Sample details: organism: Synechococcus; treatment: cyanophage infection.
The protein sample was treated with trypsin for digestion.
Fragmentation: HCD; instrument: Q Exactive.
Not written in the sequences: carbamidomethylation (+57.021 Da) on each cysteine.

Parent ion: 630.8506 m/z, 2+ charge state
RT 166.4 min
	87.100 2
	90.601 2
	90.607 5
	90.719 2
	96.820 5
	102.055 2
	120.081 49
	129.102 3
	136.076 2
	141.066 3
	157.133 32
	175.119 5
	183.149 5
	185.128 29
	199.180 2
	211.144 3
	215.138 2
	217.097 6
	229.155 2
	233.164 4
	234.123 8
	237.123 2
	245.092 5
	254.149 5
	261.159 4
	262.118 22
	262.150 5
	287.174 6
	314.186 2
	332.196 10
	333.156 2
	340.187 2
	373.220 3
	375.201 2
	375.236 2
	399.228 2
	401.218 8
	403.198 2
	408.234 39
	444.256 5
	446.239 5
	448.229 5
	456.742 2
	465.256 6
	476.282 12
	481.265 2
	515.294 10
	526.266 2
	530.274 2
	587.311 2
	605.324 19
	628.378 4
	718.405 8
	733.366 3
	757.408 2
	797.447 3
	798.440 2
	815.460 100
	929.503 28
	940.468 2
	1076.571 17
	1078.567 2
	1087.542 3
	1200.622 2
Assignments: y1 = 175.119, y2 = 262.150, y3 = 375.236, y4 = 476.282, y5 = 605.324, y6 = 718.405, y7 = 815.460, y7(2+) = 408.234, y8 = 929.503, y8(2+) = 465.256, y9 = 1076.571, b2 = 185.128, b3 = 332.196, b4 = 446.239, y5-18 = 587.311, y7-18 = 797.447, y7-17 = 798.440, y7-18(2+) = 399.228, y8-17(2+) = 456.742, y9-17(2+) = 530.274, b3-18 = 314.186, b5-17 = 526.266, a2 = 157.133, internal PI-28 = 183.149, internal PI = 211.144, internal TI = 215.138, internal LF-28 = 233.164, internal FN-28 = 234.123, internal LF = 261.159, internal FN = 262.118, internal PIE = 340.187, internal LFN = 375.201, Imm-E = 102.055, Imm-F = 120.081
Proposed sequence: ALFNPIETISR
Estimated confidence: secure, 99%
Mods: none | Calculated mass: 1259.6874 Da | Matched intensity: 80% | Bonds covered: 9 of 10 | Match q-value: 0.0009 | Neutral mass: 1259.687 Da